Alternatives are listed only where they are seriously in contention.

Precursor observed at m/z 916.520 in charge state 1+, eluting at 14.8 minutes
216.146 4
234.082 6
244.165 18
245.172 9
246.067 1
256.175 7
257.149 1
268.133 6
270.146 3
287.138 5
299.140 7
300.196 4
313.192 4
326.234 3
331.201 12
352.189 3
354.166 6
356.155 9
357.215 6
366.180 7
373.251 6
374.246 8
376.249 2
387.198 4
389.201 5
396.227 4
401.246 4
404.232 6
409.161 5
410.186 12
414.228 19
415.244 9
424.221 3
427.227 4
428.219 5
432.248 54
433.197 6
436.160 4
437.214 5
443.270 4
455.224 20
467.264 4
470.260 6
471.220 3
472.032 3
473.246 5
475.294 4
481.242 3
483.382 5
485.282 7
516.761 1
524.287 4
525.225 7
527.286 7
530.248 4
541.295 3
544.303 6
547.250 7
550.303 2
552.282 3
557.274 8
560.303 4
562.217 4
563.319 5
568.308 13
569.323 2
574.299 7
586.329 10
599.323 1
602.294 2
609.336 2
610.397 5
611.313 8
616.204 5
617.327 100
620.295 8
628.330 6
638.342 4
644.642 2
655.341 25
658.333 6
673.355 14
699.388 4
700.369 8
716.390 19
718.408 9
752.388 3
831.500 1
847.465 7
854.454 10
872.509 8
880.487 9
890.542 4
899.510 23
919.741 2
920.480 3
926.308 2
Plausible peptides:
1. SLVGQTSPK	0.99
Mods: none
Formula: C39H69N11O14
Backbone bonds with an ion: 6 of 8
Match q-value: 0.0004
Observed mass: 915.513 Da
Matched peaks: 244.165 (y2+); 331.201 (y3+); 432.248 (y4+); 560.303 (y5+); 617.327 (y6+); 716.390 (y7+); 300.196 (b3+); 357.215 (b4+); 485.282 (b5+); 586.329 (b6+); 673.355 (b7+); 313.192 (y3-H2O+); 414.228 (y4-H2O+); 599.323 (y6-H2O+); 699.388 (y7-NH3+); 467.264 (b5-H2O+); 568.308 (b6-H2O+); 655.341 (b7-H2O+); 752.388 (b8-H2O+); 899.510 (parent-NH3+); 287.138 (internal-GQT)

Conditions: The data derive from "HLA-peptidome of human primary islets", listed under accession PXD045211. The biological source of the sample is Homo sapiens. Sample details: material: pancreatic islets; clinical group: non-diabetic donor; treatment: none (untreated); extract: HLA class I-bound peptides (W6/32 immunoprecipitation). Enzyme: none (no digestion step). Which instrument? timsTOF SCP.